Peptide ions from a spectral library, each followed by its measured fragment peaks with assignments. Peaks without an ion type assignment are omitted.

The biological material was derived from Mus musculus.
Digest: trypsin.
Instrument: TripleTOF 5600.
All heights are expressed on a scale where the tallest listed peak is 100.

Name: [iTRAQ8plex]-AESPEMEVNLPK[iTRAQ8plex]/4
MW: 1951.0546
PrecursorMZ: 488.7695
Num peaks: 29
102.06 5 immonium E
104.05 5 immonium M
199.10 9 int PE-28
201.12 5 int EV-28
211.10 4 int EV-18
214.12 4 int VN
227.10 22 int PE
229.12 4 int EV
233.09 5 int EM-28
261.09 11 int EM
305.21 16 cleaved tag
325.15 4 int EVN-18
343.16 3 int EVN
348.25 5 a1
376.25 42 b1
388.25 5 y4^2+
451.32 62 y1
477.30 9 a2
505.29 33 b2
530.35 4 y2-18
548.37 100 y2
564.33 8 a3
574.31 19 b3-18
586.25 3 int PEMEV
592.32 37 b3
790.41 8 a5
818.42 50 b5
949.45 5 b6
1078.51 19 b7
ID confidence: 0.99

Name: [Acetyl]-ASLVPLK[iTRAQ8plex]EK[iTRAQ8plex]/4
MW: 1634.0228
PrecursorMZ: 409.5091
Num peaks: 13
183.08 24 b2-18
201.09 32 b2
286.18 22 a3
296.16 74 b3-18
305.21 70 cleaved tag
314.17 41 b3
395.23 11 b4-18
451.32 100 y1
506.83 24 y3^2+
562.35 53 y2-18
580.36 52 y2
643.44 21 int PLK[iTRAQ8plex]
1222.79 22 y5
ID confidence: 0.99

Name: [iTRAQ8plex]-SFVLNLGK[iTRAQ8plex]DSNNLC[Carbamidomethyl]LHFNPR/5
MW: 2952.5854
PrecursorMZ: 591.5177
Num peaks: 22
110.07 66 immonium H
175.11 25 y1
228.13 20 int LN
251.15 14 int LH
255.14 22 y2-17
272.17 30 y2
369.18 19 y3-17
386.21 22 y3
392.25 19 b1
411.18 15 int C[Carbamidomethyl]LH
511.31 29 a2
521.30 36 b2-18
533.28 76 y4
539.31 100 b2
610.38 17 a3
638.38 77 b3
670.34 60 y5
751.46 11 b4
783.42 47 y6
865.50 26 b5
943.46 53 y7
1170.59 19 y9
ID confidence: 0.99

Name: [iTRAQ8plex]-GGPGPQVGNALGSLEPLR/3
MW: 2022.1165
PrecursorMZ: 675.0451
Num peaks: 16
158.09 18 y1-17
175.12 34 y1
243.11 19 int GNA
305.21 31 cleaved tag
362.23 26 b1
368.23 31 y3-17
380.20 18 int PGPQ
385.26 36 y3
419.26 48 b2
516.30 14 b3
573.33 100 b4
771.44 95 y7
798.44 83 b6
884.53 47 y8
1068.57 14 b9
1139.62 18 b10
ID confidence: 0.99

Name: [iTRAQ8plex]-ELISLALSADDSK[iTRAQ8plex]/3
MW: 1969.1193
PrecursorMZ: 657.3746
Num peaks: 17
305.21 37 cleaved tag
406.26 16 a1
434.25 93 b1
451.32 100 y1
519.34 29 a2
538.35 32 y2
547.34 86 b2
632.43 17 a3
653.37 20 y3
660.43 45 b3
729.44 66 b4-18
747.45 34 b4
768.39 19 y4
839.44 16 y5
860.53 28 b5
926.47 15 y6
931.58 30 b6
ID confidence: 0.99

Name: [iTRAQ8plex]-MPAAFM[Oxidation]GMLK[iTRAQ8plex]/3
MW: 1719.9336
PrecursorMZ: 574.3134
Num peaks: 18
104.05 7 immonium M
141.10 10 int PA-28
169.10 9 int PA
205.06 7 int M[Oxidation]G
240.14 6 int PAA
305.21 24 cleaved tag
408.26 14 a1
436.25 100 b1
451.31 49 y1
533.29 5 b2
564.40 36 y2
576.35 7 a3
604.34 35 b3
675.38 58 b4
752.46 17 y4
794.45 7 a5
822.44 27 b5
835.50 5 y5-64
ID confidence: 0.98